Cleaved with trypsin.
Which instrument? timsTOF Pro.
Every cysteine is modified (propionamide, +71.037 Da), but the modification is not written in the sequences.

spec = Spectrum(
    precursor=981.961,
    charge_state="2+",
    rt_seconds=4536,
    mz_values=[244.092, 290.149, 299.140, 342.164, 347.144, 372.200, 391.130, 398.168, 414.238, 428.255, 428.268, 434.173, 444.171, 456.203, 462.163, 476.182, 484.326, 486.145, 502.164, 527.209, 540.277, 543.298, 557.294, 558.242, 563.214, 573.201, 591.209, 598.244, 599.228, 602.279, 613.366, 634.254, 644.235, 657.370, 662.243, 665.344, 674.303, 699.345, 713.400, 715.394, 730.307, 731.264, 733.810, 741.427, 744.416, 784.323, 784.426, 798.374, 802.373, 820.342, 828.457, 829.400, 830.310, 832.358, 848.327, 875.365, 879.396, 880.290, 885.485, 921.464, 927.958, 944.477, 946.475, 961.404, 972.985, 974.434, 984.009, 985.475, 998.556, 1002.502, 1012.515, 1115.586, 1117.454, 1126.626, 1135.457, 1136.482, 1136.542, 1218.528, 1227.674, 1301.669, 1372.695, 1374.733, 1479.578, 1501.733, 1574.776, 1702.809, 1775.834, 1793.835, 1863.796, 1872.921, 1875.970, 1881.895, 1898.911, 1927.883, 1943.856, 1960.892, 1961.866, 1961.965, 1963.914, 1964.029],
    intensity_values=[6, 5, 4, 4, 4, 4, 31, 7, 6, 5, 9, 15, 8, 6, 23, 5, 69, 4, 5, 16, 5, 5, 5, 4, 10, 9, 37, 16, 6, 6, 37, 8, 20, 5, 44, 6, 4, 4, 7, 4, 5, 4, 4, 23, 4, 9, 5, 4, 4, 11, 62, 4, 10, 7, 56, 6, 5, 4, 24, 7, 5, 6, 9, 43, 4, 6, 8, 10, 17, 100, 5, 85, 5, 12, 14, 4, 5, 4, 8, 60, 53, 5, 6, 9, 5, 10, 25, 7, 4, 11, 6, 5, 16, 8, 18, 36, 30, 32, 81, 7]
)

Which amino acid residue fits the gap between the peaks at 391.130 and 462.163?
The difference is 71.033, which corresponds to alanine (A), residue mass 71.037.

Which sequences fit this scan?
DAGM[Oxidation]AEAWLCSQEPLVR
Confidence in the match: 99%

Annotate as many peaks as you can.
244.092 = b3, 391.130 = b4, 398.168 = b5-CH4SO, 434.173 = a5, 462.163 = b5, 484.326 = y4, 527.209 = b6-CH4SO, 563.214 = a6, 573.201 = b6-H2O, 591.209 = b6, 598.244 = b7-CH4SO, 613.366 = y5, 634.254 = a7, 644.235 = b7-H2O, 662.243 = b7, 741.427 = y6, 784.323 = b8-CH4SO, 828.457 = y7, 830.310 = b8-H2O, 848.327 = b8, 961.404 = b9, 985.475 = y8-NH3, 1002.502 = y8, 1115.586 = y9, 1117.454 = b10-H2O, 1135.457 = b10, 1301.669 = y10, 1372.695 = y11, 1479.578 = b13, 1501.733 = y12, 1702.809 = y14-NH3

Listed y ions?
y4, y5, y6, y7, y8, y9, y10, y11 and y12.

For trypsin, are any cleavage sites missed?
Zero.

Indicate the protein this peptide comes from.
Spectrin beta chain, non-erythrocytic 2 (SPTBN2, O15020), residues 2021 to 2037.

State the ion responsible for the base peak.
The identity of the m/z 1002.502 peak is y8: the last 8 residues (CSQEPLVR), charge 1+.